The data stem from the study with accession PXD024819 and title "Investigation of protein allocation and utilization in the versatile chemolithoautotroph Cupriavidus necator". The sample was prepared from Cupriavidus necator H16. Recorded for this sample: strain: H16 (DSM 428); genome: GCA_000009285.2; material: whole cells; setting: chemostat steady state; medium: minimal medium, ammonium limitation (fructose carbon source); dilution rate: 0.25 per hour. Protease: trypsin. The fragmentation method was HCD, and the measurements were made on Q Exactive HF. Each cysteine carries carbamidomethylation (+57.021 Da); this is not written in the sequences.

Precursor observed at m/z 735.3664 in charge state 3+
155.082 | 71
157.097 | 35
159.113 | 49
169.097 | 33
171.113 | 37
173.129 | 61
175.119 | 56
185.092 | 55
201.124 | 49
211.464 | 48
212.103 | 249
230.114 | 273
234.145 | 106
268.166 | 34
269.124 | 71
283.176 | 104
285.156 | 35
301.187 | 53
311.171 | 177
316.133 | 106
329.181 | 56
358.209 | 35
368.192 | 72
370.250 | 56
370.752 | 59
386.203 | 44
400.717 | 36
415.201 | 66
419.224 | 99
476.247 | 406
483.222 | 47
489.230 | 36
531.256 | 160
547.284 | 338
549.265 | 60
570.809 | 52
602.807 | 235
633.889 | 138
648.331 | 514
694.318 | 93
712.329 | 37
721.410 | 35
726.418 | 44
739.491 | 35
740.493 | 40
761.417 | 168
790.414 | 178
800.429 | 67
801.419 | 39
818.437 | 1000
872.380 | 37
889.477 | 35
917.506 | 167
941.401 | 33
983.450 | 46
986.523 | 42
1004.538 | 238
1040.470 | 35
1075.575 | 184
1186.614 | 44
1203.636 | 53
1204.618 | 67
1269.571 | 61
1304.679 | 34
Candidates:
  GATVGYYSTTQASVGLTAGGQSK 99%
Molecular formula: C94H150N26O35
Error: +0.8 ppm
From protein: Ysc84 actin-binding domain-containing protein (H16_A0495, Q0KEC6)
Position in protein: 97-119
Residues whose order the peaks leave open: G1-T3, S8-T9, G20-Q21, S22-K23
Assignments:
- 234.145: y2
- 419.224: y4
- 476.247: y5
- 547.284: y6
- 648.331: y7
- 761.417: y8
- 818.437: y9
- 917.506: y10
- 1004.538: y11
- 1075.575: y12
- 1203.636: y13
- 1304.679: y14
- 230.114: b3
- 329.181: b4
- 386.203: b5
- 549.265: b6
- 712.329: b7
- 800.429: y9-H2O
- 400.717: y9-H2O(2+)
- 986.523: y11-H2O
- 1186.614: y13-NH3
- 212.103: b3-H2O
- 311.171: b4-H2O
- 368.192: b5-H2O
- 531.256: b6-H2O
- 694.318: b7-H2O
- 983.450: b10-H2O
- 1269.571: b13-H2O
- 301.187: a4
- 358.209: a5
- 157.097: internal VG
- 171.113: internal GL
- 173.129: internal TV-CO
- 201.124: internal TV
- 483.222: internal VGYY